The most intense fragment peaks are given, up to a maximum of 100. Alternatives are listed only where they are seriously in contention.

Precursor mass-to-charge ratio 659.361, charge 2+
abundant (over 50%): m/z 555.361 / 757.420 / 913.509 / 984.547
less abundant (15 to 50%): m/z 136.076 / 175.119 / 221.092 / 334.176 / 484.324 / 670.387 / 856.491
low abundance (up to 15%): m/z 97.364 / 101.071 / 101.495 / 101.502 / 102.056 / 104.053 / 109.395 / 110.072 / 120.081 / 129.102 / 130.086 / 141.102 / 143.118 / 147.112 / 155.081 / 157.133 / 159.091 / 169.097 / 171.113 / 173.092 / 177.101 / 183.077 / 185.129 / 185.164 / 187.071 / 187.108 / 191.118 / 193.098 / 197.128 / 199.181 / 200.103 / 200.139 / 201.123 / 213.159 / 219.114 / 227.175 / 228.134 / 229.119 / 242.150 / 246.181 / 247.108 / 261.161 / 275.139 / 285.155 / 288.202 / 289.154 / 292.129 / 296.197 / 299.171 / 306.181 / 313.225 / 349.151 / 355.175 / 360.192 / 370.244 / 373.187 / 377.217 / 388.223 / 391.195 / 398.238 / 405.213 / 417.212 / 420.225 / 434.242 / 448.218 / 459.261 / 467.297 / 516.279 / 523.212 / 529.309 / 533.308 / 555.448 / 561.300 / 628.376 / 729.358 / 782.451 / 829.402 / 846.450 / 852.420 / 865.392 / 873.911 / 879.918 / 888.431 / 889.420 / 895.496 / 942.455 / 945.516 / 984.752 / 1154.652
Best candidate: YGIAGVSDAPVLR [99%]
Modifications: none
Elemental formula: C59H96N16O18
Calculated monoisotopic mass: 1316.7089 Da
Cleavages seen: 11 of 12
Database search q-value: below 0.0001
Protein: Transport permease protein (Pden_2042, A1B3P0)
Protein's organism: Paracoccus denitrificans
Annotated peaks:
913.509: y9
984.547: y10
757.420: y7
555.361: y5
334.176: b3
221.092: b2
136.076: imm. Y
175.119: y1
856.491: y8
670.387: y6
484.324: y4
242.150: internal GIA
533.308: a6
171.113: internal GI
405.213: b4
185.129: internal IA
143.118: internal GI-CO
377.217: a4
185.164: internal VL-CO
228.134: internal AGV
1154.652: y12
157.133: internal IA-CO
288.202: y2
213.159: internal VL
467.297: y4-NH3
187.108: internal VS
197.128: internal PV
299.171: internal GIAG
306.181: a3
193.098: a2
370.244: y3-NH3
169.097: internal AP
141.102: internal AP-CO
895.496: y9-H2O
561.300: b6
187.071: internal DA

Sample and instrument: The sample analysed here came from Paracoccus denitrificans SD1. Enzymatic digestion was performed using trypsin. Instrument: Orbitrap Exploris 480 (fragmentation by HCD).